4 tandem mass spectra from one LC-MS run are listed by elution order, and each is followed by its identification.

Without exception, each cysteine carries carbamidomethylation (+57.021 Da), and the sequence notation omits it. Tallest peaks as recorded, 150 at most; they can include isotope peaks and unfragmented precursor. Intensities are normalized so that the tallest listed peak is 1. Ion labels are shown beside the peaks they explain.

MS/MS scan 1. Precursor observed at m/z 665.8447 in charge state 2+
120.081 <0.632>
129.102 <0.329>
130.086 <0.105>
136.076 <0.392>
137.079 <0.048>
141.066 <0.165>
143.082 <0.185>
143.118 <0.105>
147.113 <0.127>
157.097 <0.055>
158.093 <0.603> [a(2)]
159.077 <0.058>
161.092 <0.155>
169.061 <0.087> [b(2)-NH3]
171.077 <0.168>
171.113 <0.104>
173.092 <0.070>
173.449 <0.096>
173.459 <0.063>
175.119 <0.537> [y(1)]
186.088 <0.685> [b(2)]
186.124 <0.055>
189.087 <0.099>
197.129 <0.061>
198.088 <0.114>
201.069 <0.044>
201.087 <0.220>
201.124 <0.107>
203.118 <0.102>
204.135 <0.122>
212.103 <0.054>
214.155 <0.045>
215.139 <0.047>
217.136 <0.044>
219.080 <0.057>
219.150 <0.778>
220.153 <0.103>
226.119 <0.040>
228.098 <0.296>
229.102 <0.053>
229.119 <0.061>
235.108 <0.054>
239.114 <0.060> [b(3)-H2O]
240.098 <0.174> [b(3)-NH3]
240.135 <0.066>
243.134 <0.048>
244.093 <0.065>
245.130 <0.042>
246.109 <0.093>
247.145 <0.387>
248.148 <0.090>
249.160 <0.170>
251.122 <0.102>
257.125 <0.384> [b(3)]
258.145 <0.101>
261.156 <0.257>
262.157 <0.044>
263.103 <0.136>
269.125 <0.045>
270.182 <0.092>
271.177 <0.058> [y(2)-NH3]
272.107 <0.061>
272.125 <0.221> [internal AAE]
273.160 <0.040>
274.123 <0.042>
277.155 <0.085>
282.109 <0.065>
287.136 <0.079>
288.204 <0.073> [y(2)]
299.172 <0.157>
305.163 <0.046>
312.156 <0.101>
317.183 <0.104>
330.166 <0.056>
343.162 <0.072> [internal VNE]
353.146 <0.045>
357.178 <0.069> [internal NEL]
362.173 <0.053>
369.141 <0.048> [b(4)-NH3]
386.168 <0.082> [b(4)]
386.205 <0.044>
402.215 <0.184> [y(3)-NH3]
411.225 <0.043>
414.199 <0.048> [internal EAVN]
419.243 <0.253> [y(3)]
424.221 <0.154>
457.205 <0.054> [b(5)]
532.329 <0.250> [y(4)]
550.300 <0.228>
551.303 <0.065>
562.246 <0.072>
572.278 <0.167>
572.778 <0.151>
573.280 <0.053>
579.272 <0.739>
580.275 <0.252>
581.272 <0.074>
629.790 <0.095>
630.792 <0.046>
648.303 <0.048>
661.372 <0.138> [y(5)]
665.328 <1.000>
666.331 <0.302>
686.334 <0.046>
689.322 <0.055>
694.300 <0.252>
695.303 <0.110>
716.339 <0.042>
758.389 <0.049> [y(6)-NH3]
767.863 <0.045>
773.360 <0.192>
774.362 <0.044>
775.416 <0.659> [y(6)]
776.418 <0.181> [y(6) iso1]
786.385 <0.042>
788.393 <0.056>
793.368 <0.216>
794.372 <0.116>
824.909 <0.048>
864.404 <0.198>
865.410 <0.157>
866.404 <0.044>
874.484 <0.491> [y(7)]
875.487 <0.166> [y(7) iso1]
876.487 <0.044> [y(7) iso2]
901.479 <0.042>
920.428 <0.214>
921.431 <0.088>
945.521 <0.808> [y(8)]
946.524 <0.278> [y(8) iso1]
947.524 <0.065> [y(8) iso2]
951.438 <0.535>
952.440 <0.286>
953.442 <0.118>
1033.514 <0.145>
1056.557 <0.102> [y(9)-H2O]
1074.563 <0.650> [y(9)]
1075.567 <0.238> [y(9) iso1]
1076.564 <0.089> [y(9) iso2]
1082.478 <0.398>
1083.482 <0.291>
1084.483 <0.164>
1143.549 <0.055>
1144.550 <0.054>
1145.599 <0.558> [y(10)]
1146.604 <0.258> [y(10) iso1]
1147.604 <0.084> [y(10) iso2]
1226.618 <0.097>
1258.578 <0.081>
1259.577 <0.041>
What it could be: {"NAAEAVNELMIR": "99%"}
Backbone bonds with an ion: 10 of 11
Species: Fusobacterium nucleatum
Precursor neutral mass: 1329.675 Da
Further peaks fit a co-eluting peptide: VFMSAVDCPFR, charge 2, m/z 664.81; its peaks: b(2) 247.145, y(4) 579.272, y(5) 694.300, y(6) 793.368, y(7) 864.404, y(8) 951.438, y(9) 1082.478

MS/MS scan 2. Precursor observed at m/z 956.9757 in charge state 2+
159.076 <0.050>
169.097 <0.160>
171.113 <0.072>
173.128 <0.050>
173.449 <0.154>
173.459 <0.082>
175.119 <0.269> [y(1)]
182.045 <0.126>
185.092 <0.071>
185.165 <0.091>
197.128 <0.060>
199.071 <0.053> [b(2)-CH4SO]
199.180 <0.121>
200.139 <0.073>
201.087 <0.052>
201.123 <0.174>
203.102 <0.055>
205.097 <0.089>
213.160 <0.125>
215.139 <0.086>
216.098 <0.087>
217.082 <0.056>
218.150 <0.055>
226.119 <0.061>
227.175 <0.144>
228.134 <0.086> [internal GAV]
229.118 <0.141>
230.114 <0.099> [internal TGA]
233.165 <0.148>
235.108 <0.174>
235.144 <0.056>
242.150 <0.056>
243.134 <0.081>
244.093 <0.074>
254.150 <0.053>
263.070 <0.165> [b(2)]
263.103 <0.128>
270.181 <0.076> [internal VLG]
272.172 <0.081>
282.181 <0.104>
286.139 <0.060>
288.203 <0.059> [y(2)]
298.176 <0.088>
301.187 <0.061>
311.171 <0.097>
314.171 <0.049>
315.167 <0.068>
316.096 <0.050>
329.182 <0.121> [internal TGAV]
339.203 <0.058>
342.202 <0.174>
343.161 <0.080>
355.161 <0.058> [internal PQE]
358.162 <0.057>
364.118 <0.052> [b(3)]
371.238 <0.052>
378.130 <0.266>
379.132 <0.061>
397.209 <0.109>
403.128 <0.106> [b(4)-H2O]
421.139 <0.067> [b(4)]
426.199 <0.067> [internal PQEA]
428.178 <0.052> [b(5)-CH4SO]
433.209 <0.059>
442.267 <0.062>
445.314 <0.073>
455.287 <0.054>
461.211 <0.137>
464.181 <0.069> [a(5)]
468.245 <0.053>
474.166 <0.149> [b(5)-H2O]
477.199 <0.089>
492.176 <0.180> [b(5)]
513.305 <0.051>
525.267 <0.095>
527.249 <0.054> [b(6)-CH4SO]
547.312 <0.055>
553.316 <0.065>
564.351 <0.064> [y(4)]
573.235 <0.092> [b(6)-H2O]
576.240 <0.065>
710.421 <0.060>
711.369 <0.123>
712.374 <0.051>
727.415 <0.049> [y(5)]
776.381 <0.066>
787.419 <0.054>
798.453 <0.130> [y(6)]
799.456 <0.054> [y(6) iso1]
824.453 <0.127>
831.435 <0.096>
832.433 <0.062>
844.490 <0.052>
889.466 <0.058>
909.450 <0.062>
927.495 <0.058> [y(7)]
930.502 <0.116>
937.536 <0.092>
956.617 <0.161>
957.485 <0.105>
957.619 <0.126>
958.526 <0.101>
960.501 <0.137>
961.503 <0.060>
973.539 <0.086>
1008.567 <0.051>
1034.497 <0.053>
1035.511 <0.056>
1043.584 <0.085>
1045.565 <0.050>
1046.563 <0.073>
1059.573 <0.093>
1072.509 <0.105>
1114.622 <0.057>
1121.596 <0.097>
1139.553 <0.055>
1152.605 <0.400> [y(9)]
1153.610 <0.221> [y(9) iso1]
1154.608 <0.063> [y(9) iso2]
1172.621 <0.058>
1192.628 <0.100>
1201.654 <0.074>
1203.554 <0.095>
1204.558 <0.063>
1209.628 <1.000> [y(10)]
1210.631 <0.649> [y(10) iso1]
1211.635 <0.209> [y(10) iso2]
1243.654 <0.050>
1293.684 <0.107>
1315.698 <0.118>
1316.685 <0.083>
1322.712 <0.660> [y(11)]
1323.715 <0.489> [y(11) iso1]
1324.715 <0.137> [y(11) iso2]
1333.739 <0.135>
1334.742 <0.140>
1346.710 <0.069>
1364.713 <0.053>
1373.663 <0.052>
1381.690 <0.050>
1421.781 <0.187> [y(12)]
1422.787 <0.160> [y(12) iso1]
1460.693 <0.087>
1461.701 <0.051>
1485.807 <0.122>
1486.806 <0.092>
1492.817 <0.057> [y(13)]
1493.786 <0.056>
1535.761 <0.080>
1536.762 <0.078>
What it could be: {"DM[Oxidation]TGAVLGPQEAYYIIR": "99%"}
Backbone bonds with an ion: 13 of 16
Species: Fusobacterium nucleatum
Precursor neutral mass: 1911.937 Da

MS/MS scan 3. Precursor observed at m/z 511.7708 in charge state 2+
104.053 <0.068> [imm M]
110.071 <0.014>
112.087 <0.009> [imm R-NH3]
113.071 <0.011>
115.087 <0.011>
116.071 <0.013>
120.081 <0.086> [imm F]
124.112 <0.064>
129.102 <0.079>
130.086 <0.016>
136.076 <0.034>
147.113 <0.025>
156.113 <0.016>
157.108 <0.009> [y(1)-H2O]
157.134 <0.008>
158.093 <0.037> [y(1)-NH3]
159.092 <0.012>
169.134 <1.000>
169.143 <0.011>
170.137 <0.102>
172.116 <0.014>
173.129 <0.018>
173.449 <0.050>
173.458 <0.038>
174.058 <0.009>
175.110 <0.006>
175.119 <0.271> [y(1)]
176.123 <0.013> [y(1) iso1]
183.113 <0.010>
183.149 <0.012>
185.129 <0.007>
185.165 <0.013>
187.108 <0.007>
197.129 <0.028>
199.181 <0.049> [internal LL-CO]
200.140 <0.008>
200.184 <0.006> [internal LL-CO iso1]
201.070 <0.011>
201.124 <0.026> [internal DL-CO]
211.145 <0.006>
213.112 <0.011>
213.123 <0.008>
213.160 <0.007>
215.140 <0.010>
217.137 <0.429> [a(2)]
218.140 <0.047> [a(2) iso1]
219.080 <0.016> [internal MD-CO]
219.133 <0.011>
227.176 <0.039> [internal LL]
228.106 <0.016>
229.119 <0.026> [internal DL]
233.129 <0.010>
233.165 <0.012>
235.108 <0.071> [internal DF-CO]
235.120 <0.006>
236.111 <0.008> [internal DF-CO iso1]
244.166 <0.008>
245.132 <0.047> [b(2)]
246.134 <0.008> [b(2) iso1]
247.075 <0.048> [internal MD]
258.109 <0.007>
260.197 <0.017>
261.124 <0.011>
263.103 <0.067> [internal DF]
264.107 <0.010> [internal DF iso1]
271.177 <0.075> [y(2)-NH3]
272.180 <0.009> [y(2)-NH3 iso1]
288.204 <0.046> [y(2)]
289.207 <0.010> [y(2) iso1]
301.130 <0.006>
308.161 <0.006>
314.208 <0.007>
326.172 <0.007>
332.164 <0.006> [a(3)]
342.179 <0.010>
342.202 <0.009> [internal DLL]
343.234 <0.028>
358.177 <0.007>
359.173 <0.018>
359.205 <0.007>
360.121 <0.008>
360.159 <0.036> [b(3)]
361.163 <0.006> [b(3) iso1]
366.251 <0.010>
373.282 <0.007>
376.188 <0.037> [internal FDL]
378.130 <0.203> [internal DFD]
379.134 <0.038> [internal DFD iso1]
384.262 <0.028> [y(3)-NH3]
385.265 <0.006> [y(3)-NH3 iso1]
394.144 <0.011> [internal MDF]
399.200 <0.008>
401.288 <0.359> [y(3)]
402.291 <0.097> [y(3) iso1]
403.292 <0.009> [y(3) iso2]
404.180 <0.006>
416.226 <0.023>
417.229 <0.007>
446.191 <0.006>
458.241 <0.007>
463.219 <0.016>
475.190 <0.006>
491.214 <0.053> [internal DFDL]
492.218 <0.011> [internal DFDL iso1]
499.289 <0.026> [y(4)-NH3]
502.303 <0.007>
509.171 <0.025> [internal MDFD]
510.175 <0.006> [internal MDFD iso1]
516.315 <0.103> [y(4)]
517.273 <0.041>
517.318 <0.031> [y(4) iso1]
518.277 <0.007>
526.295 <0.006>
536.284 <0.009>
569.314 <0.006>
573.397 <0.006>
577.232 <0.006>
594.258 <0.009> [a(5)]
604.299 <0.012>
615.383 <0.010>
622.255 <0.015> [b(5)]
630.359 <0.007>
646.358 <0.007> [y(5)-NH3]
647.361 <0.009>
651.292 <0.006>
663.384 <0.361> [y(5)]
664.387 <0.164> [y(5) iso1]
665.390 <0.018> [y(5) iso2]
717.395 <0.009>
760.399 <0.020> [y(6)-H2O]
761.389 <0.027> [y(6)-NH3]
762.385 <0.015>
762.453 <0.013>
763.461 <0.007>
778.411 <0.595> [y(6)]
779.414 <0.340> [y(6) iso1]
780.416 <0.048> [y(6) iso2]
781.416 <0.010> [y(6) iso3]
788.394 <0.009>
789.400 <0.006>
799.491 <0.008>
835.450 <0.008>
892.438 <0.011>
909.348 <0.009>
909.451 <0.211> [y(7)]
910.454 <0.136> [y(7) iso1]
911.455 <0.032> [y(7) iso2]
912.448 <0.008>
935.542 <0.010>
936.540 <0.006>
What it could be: {"LMDFDLLR": "99%"}
Backbone bonds with an ion: 7 of 7
Species: Fusobacterium nucleatum
Precursor neutral mass: 1021.527 Da

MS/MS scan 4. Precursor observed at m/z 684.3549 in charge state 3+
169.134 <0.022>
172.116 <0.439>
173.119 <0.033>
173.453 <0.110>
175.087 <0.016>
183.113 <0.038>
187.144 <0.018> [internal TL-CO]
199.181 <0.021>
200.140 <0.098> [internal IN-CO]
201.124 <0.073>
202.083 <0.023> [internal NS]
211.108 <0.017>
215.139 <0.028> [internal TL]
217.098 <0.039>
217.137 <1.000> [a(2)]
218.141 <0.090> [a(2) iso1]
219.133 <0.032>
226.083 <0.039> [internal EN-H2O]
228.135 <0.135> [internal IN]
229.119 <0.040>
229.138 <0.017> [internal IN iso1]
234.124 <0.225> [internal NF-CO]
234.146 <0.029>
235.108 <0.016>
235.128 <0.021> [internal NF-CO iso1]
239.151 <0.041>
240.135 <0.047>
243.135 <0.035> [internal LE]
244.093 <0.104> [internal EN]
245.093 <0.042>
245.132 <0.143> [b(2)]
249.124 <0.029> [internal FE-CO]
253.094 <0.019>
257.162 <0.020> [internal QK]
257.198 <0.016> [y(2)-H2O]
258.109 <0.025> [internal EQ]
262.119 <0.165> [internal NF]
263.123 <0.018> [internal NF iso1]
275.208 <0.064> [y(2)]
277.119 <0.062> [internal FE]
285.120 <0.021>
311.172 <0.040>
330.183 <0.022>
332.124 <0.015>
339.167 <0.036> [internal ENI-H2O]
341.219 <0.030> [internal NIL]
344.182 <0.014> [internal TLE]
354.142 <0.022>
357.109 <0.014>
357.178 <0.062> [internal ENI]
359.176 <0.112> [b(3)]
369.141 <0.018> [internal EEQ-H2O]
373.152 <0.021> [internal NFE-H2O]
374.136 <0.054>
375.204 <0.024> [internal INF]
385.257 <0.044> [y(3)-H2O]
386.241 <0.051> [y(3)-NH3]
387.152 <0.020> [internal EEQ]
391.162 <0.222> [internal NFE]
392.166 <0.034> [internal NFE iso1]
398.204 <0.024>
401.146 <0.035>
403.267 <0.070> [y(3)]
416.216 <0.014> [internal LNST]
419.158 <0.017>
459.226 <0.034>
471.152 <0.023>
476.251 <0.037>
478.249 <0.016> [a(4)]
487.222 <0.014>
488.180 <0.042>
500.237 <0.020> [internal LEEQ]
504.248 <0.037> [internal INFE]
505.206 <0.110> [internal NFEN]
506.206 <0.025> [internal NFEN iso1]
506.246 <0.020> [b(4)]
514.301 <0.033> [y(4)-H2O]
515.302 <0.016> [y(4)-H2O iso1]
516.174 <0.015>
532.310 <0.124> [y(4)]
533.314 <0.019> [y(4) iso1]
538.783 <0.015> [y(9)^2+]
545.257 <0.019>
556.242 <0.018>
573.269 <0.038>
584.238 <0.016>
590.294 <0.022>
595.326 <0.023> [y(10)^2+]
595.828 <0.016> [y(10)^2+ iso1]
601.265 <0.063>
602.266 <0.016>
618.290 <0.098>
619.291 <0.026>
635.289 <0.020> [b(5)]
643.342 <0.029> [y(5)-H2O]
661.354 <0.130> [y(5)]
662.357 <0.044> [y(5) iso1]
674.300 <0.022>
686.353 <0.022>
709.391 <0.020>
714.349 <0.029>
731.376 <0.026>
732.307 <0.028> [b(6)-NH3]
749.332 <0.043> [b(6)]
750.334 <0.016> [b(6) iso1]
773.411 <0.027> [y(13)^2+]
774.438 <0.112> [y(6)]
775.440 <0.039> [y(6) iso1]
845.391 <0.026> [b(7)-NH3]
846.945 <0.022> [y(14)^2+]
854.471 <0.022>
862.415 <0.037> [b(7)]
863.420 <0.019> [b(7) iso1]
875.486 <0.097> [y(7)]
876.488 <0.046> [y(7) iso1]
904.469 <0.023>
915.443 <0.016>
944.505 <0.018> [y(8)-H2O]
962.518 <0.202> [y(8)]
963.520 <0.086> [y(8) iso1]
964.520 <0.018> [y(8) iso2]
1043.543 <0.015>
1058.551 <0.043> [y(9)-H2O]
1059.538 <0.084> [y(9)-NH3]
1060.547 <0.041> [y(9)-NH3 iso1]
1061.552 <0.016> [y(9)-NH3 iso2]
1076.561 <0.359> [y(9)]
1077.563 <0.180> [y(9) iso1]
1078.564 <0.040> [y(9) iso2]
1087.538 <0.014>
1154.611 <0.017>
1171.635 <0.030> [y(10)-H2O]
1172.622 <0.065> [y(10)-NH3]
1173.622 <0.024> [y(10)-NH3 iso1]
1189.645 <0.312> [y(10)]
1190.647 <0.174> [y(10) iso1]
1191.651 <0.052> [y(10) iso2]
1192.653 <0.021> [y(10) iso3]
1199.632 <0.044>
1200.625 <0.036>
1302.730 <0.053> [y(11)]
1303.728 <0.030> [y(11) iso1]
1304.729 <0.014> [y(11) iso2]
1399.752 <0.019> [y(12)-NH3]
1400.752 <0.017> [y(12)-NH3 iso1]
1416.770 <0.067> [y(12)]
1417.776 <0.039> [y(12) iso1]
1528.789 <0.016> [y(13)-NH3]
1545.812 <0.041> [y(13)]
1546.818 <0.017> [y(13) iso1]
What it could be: {"MINFENILNSTLEEQKK": "99%"}
Backbone bonds with an ion: 14 of 16
Species: Fusobacterium nucleatum
Precursor neutral mass: 2050.043 Da

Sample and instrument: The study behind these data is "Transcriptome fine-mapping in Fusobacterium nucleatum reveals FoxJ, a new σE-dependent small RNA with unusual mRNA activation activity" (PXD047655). The analysed material came from Fusobacterium nucleatum subsp. nucleatum ATCC 23726. Experimental condition: strain: ATCC 23726; material: cells; genome: NZ_CP028109.1. Digestion: trypsin. Instrument: Orbitrap Fusion (fragmentation by HCD).